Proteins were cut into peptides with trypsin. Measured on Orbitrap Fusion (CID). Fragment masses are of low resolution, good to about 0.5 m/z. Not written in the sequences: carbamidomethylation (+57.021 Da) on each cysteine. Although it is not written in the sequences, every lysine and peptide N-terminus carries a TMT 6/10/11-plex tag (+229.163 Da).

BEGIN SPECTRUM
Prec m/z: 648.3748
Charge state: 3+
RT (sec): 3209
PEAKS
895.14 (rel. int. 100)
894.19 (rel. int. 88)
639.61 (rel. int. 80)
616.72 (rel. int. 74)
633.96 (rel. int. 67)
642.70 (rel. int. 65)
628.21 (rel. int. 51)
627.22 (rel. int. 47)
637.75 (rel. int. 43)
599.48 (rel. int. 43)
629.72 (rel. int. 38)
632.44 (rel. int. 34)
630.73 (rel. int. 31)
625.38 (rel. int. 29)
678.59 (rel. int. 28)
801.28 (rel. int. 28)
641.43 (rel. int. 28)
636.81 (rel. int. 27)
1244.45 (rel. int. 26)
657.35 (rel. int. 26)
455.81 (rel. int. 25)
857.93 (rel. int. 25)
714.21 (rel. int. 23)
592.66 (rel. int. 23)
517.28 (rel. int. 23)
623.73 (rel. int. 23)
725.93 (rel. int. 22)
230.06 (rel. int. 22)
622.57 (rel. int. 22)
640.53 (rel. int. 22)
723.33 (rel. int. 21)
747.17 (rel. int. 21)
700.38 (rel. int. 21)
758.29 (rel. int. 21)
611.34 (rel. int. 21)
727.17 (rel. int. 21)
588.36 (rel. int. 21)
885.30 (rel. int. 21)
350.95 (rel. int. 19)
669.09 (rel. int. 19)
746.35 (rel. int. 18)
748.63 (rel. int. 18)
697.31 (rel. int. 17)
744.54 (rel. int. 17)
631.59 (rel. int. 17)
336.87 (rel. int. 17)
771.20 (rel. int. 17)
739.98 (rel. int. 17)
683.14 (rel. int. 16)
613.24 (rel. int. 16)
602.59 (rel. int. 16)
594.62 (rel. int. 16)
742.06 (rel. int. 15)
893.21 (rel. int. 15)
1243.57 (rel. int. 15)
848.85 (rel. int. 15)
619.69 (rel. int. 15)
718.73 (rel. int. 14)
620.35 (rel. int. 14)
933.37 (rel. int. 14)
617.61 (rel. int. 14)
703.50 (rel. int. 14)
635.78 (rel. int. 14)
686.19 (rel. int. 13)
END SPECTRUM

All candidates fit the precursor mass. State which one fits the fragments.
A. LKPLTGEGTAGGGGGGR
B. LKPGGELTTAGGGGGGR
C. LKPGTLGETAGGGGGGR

A: LKPLTGEGTAGGGGGGR.

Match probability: 0.99
Fragment annotation:
642.70  prec-H2O 3+
628.21  b8 2+
599.48  b7 2+
678.59  b9 2+
801.28  y16 2+
455.81  b4 2+
714.21  b10 2+
517.28  y7 or y13 2+
622.57  y15 2+
700.38  b2
588.36  y8
885.30  b16 2+
350.95  b2 2+
746.35  y10
771.20  b12 2+
1243.57  y15